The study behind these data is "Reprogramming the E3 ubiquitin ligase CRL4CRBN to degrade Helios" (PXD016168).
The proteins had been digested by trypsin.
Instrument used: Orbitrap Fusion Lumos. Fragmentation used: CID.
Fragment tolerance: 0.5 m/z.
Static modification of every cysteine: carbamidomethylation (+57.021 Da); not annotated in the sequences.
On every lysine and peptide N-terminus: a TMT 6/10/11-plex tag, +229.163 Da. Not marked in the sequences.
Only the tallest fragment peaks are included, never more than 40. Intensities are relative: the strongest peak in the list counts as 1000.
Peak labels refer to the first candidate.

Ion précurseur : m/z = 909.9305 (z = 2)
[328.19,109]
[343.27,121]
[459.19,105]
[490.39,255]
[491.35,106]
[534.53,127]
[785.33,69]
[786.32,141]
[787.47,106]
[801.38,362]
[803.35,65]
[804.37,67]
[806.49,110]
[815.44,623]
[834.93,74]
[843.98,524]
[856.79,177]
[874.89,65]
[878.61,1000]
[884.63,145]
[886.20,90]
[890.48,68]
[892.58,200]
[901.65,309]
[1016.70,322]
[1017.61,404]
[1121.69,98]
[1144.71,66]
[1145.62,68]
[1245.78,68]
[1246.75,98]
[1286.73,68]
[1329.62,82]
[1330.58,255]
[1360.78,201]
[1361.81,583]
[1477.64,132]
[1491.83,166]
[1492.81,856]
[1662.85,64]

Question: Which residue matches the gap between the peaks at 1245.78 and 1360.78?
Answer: Gap of 115.00 observed, consistent with residue mass 115.03 for aspartate (D).

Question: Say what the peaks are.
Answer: {"y3 +HGD": 328.19, "y4 +M": 459.19, "y7 +QTD": 803.35, "y12": 1329.62, "b1 +L": 343.27, "b2 +F": 490.39, "b6": 901.65, "b7 +D": 1016.70, "b8 +Q": 1144.71, "b9 +T": 1245.78, "b10 +D": 1360.78, "b11 +M": 1491.83, "y7-18": 785.33, "y7-17": 786.32, "b6-17": 884.63, "b2 isotope": 491.35}

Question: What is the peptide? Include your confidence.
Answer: LFPNSLDQTDMHGD
Estimated confidence: very strong, 99%

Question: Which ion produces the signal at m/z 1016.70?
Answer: The ion b7 gives the peak at m/z 1016.70; it corresponds to the first 7 residues (LFPNSLD), charge 1+.

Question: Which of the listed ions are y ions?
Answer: y3, y4, y7 and y12.

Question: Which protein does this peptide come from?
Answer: Calreticulin (CALR, P27797), residues 112 to 125.

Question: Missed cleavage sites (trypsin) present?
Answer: No missed cleavages.